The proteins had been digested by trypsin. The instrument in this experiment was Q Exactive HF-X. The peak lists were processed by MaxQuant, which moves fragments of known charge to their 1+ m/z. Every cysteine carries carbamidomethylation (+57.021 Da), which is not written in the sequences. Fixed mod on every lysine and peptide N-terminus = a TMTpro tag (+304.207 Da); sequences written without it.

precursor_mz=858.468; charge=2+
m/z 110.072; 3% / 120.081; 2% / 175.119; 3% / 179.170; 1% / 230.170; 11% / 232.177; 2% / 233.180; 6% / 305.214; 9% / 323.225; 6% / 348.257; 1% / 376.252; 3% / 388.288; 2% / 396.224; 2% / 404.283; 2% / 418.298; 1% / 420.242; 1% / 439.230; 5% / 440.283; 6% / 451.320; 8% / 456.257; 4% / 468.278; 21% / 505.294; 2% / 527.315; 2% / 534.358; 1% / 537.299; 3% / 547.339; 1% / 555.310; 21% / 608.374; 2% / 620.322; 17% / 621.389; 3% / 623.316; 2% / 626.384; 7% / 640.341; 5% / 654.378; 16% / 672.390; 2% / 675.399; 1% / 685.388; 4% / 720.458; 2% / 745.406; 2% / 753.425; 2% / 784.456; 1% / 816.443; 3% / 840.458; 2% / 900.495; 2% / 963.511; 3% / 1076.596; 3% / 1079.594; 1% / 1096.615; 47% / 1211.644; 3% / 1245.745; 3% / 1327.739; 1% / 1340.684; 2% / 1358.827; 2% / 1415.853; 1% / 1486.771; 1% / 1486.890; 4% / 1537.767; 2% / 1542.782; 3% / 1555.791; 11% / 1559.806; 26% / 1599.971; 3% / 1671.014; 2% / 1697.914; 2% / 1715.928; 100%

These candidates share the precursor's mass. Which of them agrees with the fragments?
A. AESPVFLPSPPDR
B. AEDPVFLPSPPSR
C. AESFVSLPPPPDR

B; AEDPVFLPSPPSR. Matches among the b and y ions: 5 for A, 14 for B and 6 for C.

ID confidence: almost certain, 99%
Peak identities: 1715.928 -> precursor, 1096.615 -> y10, 620.322 -> b3, 305.214 -> cleaved tag, 640.341 -> y6, 439.230 -> y4-NH3, 456.257 -> y4, 376.252 -> b1, 963.511 -> b6, 175.119 -> y1, 1076.596 -> b7, 816.443 -> b5, 1211.644 -> y11, 753.425 -> y7, 120.081 -> immonium F, 505.294 -> b2, 900.495 -> y8, 623.316 -> y6-NH3, 1340.684 -> y12, 348.257 -> a1, 1079.594 -> y10-NH3